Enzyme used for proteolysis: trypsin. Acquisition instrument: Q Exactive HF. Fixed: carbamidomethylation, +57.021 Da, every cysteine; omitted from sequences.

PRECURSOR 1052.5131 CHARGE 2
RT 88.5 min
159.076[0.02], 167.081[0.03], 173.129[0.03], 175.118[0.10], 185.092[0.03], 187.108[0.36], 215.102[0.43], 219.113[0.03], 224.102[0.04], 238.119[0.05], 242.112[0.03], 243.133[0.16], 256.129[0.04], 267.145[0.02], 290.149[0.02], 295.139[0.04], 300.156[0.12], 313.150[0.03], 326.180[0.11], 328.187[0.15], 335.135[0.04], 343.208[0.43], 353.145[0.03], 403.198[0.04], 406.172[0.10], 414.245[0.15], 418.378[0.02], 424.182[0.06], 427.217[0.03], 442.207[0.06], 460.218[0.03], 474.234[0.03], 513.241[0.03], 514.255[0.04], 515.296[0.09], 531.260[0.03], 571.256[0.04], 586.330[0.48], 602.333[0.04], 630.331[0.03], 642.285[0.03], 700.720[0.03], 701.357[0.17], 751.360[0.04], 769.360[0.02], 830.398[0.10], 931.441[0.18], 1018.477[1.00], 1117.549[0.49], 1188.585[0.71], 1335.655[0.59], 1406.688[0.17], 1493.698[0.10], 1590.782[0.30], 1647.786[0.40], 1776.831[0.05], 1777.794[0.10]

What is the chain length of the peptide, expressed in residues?
Residues: 21.

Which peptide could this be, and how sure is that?
DVLEGPSAFAVSTEDATAPAR (0.99)

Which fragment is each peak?
159.08 (int. SA), 167.08 (int. PS-H2O), 175.12 (y1), 185.09 (int. PS), 187.11 (a2), 215.10 (b2), 219.11 (int. AF), 224.10 (int. GPS-H2O), 238.12 (int. PSA-H2O), 242.11 (int. GPS), 243.13 (int. LE), 256.13 (int. PSA), 290.15 (int. AFA), 300.16 (int. LEG), 313.15 (int. GPSA), 326.18 (y3-NH3), 328.19 (b3), 343.21 (y3), 403.20 (int. PSAF), 414.25 (y4), 474.23 (int. PSAFA), 514.26 (b5), 515.30 (y5), 586.33 (y6), 701.36 (y7), 751.36 (b8-H2O), 830.40 (y8), 931.44 (y9), 1018.48 (y10), 1117.55 (y11), 1188.59 (y12), 1335.66 (y13), 1406.69 (y14), 1590.78 (y16), 1647.79 (y17), 1776.83 (y18)

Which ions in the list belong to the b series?
b2, b3 and b5.

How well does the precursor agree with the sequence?
Calculated m/z 1052.5133 implies an error of -0.2 ppm.